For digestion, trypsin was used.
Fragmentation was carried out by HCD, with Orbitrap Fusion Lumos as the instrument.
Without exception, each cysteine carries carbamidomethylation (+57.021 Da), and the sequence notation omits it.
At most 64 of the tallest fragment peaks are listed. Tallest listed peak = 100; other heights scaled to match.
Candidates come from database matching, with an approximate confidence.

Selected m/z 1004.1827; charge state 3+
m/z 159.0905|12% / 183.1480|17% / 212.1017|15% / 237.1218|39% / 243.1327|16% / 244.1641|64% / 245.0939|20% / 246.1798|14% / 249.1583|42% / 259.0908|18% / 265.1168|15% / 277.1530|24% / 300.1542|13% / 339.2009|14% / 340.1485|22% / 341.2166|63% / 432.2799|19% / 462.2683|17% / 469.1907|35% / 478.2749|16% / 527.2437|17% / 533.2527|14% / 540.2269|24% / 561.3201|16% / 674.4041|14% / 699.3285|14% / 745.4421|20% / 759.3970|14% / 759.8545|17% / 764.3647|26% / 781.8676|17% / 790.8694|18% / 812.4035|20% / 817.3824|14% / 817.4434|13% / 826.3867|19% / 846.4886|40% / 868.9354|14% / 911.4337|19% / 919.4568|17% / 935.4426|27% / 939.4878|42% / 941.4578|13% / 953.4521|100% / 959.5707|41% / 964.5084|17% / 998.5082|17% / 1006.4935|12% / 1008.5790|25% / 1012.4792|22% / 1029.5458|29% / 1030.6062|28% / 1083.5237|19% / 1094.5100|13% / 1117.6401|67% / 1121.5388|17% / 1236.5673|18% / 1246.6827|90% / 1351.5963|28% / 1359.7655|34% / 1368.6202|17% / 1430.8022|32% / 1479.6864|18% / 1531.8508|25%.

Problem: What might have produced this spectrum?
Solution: [-17.0265]-QVEEAGDKLPADDKTAIESALTALETALK (prob. 99%)

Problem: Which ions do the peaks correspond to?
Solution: 432.2799: y4; 561.3201: y5; 674.4041: y6; 745.4421: y7; 846.4886: y8; 959.5707: y9; 1030.6062: y10; 1117.6401: y11; 1246.6827: y12; 1359.7655: y13; 1430.8022: y14; 1531.8508: y15; 1029.5458: y20++; 340.1485: b3; 469.1907: b4; 540.2269: b5; 953.4521: b9; 1121.5388: b11; 1236.5673: b12; 1351.5963: b13; 1479.6864: b14; 790.8694: b15++; 826.3867: b16++; 935.4426: b9-H2O; 781.8676: b15-H2O++; 817.3824: b16-H2O++; 998.5082: precursor-NH3+++; 243.1327: int(IE); 259.0908: int(EE); 527.2437: int(PADDK)